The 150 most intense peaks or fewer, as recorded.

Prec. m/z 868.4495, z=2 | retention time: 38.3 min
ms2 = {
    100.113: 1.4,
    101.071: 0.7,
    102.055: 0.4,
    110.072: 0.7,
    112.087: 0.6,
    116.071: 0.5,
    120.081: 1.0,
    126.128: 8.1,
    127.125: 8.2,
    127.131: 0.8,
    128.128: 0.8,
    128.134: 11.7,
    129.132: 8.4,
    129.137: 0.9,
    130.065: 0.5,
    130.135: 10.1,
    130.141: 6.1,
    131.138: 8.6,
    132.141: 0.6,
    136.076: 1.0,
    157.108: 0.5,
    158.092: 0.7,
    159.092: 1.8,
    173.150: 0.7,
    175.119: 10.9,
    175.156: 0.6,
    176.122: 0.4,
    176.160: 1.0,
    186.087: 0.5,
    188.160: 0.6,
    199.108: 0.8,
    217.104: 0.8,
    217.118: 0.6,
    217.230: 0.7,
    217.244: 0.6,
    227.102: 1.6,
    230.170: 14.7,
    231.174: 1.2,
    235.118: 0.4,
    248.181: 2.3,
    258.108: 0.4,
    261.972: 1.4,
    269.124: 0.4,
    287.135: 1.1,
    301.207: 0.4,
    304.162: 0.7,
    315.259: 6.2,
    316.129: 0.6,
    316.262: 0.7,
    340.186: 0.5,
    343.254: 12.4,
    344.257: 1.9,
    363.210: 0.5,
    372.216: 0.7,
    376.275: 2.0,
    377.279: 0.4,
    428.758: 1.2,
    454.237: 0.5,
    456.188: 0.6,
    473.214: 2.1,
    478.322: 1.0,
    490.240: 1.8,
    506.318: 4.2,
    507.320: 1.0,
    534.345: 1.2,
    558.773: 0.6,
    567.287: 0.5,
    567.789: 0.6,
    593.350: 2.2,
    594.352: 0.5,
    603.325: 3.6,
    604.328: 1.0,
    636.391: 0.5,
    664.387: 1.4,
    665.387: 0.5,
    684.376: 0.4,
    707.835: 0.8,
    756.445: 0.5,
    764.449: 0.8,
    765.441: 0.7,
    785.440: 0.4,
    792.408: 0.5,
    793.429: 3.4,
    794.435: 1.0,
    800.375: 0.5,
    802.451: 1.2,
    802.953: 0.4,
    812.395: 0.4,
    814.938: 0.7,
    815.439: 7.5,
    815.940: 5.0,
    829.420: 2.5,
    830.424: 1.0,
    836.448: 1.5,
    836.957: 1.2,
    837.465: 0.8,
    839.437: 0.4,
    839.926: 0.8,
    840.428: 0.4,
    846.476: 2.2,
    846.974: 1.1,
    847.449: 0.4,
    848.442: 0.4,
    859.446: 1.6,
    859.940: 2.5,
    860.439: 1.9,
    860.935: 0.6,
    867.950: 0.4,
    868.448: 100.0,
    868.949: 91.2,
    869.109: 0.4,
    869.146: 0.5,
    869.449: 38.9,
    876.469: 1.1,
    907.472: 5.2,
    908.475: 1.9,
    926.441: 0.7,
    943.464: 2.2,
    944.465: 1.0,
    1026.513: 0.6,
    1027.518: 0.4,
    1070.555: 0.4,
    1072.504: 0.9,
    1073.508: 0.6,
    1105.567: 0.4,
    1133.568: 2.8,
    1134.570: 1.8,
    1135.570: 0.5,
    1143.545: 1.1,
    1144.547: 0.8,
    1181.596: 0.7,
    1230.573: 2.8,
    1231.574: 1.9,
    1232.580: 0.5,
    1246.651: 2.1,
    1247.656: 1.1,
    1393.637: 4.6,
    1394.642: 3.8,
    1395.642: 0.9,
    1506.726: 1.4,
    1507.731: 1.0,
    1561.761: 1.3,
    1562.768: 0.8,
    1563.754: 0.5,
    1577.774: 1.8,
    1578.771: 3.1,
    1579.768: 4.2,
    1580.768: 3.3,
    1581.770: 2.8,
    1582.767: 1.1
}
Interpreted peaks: 175.119 is y1 +R | 304.162 is y2 +E | 490.240 is y3 +W | 603.325 is y4 +I | 829.420 is y6 +PE | 943.464 is y7 +N | 1072.504 is y8 +E | 1143.545 is y9 +A | 1230.573 is y10 +S | 1393.637 is y11 +Y | 343.254 is b1 +(tmt)-L | 506.318 is b2 +Y | 593.350 is b3 +S | 664.387 is b4 +A | 793.429 is b5 +E | 907.472 is b6 +N | 1133.568 is b8 +PE | 1246.651 is b9 +I | 1561.761 is b11 +WE | 157.108 is y1-H2O | 158.092 is y1-NH3 | 287.135 is y2-NH3 | 473.214 is y3-NH3 | 812.395 is y6-NH3 | 926.441 is y7-NH3 | 315.259 is a1 | 478.322 is a2 | 636.391 is a4 | 1105.567 is a8 | 859.446 is precursor-H2O 2+ | 859.940 is precursor-NH3 2+ | 868.448 is precursor 2+ | 199.108 is internal PE-CO | 227.102 is internal PE | 316.129 is internal WE | 340.186 is internal PEI | 102.055 is E immonium | 112.087 is R-NH3 immonium | 136.076 is Y immonium | 159.092 is W immonium | 230.170 is intact tag | 126.128 is reporter ion | 127.125 is reporter ion | 127.131 is reporter ion | 128.128 is reporter ion | 128.134 is reporter ion | 129.132 is reporter ion | 129.137 is reporter ion | 130.135 is reporter ion | 130.141 is reporter ion | 131.138 is reporter ion | 132.141 is reporter ion 13C | 176.122 is y1 13C | 231.174 is intact tag 13C | 316.262 is a1 13C | 344.257 is b1 13C | 507.320 is b2 13C | 594.352 is b3 13C | 604.328 is y4 13C | 665.387 is b4 13C | 794.435 is b5 13C | 830.424 is y6 13C | 860.439 is precursor-NH3 2+ 13C | 860.935 is precursor-NH3 2+ 13C2 | 868.949 is precursor 2+ 13C | 869.449 is precursor 2+ 13C2 | 908.475 is b6 13C | 944.465 is y7 13C | 1073.508 is y8 13C | 1134.570 is b8 13C | 1135.570 is b8 13C2 | 1144.547 is y9 13C | 1231.574 is y10 13C | 1232.580 is y10 13C2 | 1247.656 is b9 13C | 1394.642 is y11 13C | 1395.642 is y11 13C2 | 1562.768 is b11 13C
Proposed sequence: (tmt)-LYSAENPEIWER
ID confidence: 0.99
Modifications: a TMT 6/10/11-plex tag on the N-terminus
Calculated monoisotopic mass: 1734.8780 Da
Precursor error: +3.7 ppm
Share of listed intensity explained: 85%
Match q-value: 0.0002
Neutral mass: 1734.884 Da
Stretches of unproven order: P7-E8

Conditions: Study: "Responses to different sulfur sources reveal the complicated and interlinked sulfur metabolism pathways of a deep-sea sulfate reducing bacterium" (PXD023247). The sample is from Oceanidesulfovibrio marinus. Digestion: trypsin. MS instrument: Q Exactive Plus | fragmentation: HCD.